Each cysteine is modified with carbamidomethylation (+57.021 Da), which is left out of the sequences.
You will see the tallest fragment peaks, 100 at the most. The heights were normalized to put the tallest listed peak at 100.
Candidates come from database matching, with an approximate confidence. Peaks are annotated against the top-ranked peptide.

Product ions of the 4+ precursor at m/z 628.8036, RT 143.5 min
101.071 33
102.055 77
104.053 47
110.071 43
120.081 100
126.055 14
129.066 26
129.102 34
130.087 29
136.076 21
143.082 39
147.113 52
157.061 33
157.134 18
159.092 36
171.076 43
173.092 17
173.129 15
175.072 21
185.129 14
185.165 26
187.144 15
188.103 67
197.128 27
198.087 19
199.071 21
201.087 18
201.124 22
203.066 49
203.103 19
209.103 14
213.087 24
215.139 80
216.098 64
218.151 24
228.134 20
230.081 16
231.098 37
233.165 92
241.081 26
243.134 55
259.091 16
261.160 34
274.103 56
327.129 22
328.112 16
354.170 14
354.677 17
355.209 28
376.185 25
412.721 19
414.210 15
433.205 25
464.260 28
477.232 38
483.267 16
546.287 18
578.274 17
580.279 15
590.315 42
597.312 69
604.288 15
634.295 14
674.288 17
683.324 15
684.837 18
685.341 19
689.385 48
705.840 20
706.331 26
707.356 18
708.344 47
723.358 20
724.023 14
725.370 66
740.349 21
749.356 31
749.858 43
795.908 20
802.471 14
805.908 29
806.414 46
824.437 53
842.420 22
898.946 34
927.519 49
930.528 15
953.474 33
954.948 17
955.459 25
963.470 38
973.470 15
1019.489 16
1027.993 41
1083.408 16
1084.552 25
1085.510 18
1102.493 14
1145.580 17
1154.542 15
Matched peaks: y1 +K (147.113), y2 +A (218.151), y3 +H (355.209), y4 +Q (483.267), y5 +N (597.312), y6 +Q (725.370), y7 +V (824.437), y7^2 (412.721), y8 +E (953.474), y13^2 (805.908), y14^2 +W (898.946), y15^2 +E (963.470), y16^2 +E (1027.993), y17^3 +L (723.358), b2 +NT (216.098), y1-H2O (129.102), y1-NH3 (130.087), y2-NH3 (201.124), y5-NH3 (580.279), y6-NH3 (708.344), y6-NH3^2 (354.677), y15-NH3^2 (954.948), y16-NH3^2 (1019.489), b2-H2O (198.087), b2-NH3 (199.071), b3-H2O (327.129), b3-NH3 (328.112), b9-NH3 (1154.542), b11-H2O^2 (705.840), b11-NH3^2 (706.331), a2 (188.103), int RQE (414.210), imm Q (101.071), imm E (102.055), imm M (104.053), imm H (110.071), imm W (159.092), y13^2+i (806.414)
Rank 1: NTELEEWLRQEMEVQNQHAK
Certainty: 99%
Theoretical neutral mass: 2511.1812 Da | Error: +1.6 ppm | Bonds covered: 14 of 19 | Protein match: Nibrin (NBN, O60934) | Residues: 716-735 | Measured neutral mass: 2511.185 Da | Order taken from the database: N1-T2, L8-M12

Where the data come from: The sample comes from Homo sapiens. The sample: method: Q Exactive, LC-MS/MS. The sample was digested using trypsin. Note that fragmentation was by HCD.